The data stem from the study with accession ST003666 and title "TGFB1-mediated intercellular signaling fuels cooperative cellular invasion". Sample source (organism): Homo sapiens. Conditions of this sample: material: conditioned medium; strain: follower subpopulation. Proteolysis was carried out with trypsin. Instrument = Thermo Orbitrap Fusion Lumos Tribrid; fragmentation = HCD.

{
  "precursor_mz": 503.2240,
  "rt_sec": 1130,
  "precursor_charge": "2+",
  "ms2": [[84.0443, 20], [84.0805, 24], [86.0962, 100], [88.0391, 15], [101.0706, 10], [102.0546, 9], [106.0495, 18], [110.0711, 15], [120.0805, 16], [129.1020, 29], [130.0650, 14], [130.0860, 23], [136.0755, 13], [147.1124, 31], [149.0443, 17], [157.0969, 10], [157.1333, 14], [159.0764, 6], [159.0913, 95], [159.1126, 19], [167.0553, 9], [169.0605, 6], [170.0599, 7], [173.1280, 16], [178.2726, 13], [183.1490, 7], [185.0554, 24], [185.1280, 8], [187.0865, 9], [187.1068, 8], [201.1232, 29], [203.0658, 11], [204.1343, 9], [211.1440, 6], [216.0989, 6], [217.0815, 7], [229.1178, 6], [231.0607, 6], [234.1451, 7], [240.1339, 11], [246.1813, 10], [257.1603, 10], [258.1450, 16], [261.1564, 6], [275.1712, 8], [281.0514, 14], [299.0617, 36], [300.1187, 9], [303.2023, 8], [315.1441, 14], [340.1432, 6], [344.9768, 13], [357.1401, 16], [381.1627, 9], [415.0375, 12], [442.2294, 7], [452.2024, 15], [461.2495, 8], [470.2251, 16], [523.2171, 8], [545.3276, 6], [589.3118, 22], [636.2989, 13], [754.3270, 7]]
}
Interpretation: DDWGAWQK - 0.80; or other - 0.20
Ions assigned:
- 84.04: Q-NH3 immonium
- 84.08: K-NH3 immonium
- 88.04: a1
- 101.07: Q immonium
- 129.10: y1-H2O
- 130.09: y1-NH3
- 147.11: y1
- 159.09: W immonium
- 203.07: a2
- 231.06: b2
- 257.16: y2-H2O
- 258.15: y2-NH3
- 275.17: y2
- 315.14: internal WGA
- 461.25: y3
- 589.31: y5